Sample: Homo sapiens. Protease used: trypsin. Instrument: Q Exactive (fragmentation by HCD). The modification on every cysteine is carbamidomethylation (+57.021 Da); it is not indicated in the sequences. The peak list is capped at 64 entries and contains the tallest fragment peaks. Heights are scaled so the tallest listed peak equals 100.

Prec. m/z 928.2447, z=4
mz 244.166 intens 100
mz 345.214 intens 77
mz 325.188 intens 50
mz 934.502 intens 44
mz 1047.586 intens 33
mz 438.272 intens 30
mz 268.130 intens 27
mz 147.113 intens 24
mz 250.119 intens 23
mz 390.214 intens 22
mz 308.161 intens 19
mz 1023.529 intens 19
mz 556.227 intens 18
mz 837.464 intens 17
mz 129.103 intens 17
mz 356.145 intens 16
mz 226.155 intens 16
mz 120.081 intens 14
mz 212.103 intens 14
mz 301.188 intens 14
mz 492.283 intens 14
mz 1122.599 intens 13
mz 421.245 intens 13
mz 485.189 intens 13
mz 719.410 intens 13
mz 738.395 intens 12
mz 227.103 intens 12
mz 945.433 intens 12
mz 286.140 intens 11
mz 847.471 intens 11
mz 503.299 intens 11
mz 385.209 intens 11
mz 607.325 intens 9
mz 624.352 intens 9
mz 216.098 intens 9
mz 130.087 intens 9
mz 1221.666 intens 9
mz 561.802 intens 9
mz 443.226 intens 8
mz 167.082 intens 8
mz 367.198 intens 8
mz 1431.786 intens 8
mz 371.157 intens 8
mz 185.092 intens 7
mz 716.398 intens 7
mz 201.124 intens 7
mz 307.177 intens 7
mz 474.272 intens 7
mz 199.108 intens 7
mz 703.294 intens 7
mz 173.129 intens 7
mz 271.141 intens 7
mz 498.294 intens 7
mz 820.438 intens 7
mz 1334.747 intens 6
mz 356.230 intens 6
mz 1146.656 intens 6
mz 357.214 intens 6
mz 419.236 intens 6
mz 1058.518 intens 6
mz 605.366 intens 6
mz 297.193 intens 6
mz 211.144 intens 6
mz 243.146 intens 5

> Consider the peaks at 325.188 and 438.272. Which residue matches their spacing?
The distance between the peaks is 113.084, which fits the residue mass of leucine or isoleucine (L/I), 113.084.

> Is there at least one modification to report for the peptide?
Yes. Reportable: a diglycine remnant of ubiquitin on K13.

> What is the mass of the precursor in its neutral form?
Multiplying (m/z − 1.00728) by 4 gives a neutral mass of 3708.950 Da.

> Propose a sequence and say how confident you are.
NPILWNVADVVIK(gg)FPEEEAPSTVLSQNLFTPK (99%)

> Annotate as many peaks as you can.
{"244.166": "y2", "345.214": "y3", "325.188": "b3", "934.502": "y8", "1047.586": "y9", "438.272": "b4", "147.113": "y1", "390.214": "int. K(gg)F", "308.161": "b3-NH3", "1023.529": "b9", "556.227": "int. PEEEA", "837.464": "b7", "129.103": "y1-H2O", "356.145": "int. PEE", "226.155": "y2-H2O", "120.081": "immonium F", "212.103": "b2", "492.283": "y4", "1122.599": "b10", "421.245": "b4-NH3", "485.189": "int. PEEE", "719.410": "y6", "738.395": "b6", "227.103": "int. PE", "286.140": "int. VAD", "847.471": "y7", "503.299": "int. IK(gg)F", "385.209": "int. VADV", "607.325": "b5-NH3", "624.352": "b5", "216.098": "int. SQ", "130.087": "y1-NH3", "1221.666": "b11", "443.226": "int. LSQN", "167.082": "int. PS-H2O", "1431.786": "y13", "185.092": "int. PS", "716.398": "y13^2", "201.124": "int. TV", "307.177": "b3-H2O", "474.272": "y4-H2O", "199.108": "int. TP", "173.129": "int. TV-CO", "498.294": "int. PSTVL", "820.438": "b7-NH3", "1334.747": "b12", "356.230": "int. IK(gg)", "1146.656": "y10", "605.366": "y5", "297.193": "a3", "211.144": "int. PI"}

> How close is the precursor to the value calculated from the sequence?
Computed m/z 928.2424, giving +2.5 ppm error.

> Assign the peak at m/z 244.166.
The annotation at m/z 244.166 is y2, which stands for the last 2 residues (PK), charge 1+.

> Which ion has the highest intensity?
It is y2 at m/z 244.166: the last 2 residues (PK), charge 1+.

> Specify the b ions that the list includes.
b2, b3, b4, b5, b6, b7, b9, b10, b11 and b12.